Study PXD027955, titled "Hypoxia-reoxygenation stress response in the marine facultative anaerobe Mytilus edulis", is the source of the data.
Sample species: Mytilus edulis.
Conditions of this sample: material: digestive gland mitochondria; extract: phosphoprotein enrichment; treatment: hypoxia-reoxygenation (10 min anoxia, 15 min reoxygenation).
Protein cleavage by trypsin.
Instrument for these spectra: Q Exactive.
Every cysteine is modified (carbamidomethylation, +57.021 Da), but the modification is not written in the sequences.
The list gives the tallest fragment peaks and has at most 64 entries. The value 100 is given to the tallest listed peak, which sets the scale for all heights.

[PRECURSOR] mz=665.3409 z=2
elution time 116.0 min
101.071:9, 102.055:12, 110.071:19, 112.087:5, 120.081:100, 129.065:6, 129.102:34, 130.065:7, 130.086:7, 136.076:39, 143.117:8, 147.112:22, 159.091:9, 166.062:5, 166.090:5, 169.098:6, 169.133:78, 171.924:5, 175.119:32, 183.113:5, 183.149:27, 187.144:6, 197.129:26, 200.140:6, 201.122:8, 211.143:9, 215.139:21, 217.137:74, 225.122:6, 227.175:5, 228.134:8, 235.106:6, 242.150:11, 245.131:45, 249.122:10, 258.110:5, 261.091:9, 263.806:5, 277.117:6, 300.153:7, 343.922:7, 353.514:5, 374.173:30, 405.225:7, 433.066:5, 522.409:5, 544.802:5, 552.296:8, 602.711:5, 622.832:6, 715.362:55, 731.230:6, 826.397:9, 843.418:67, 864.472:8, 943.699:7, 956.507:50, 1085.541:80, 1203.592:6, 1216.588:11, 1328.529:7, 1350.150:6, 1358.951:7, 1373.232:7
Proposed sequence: LMEIQYFVMR - 0.99
Modifications: none
Calculated monoisotopic mass: 1328.6621 Da
Precursor mass error: +3.9 ppm
Share of listed intensity explained: 58%
Backbone bonds with an ion: 8 of 9
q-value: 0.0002
From protein: GLG1 (MEDL_68491, A0A8S3VGQ8)
Location: 668-677
Fragment annotation: 101.071 imm Q | 102.055 imm E | 112.087 imm R-NH3 | 120.081 imm F | 136.076 imm Y | 175.119 y1 | 217.137 a2 | 242.150 internal IQ | 245.131 b2 | 261.091 internal ME | 374.173 b3 | 405.225 y3 | 552.296 y4 | 715.362 y5 | 826.397 y6-NH3 | 843.418 y6 | 956.507 y7 | 1085.541 y8 | 1216.588 y9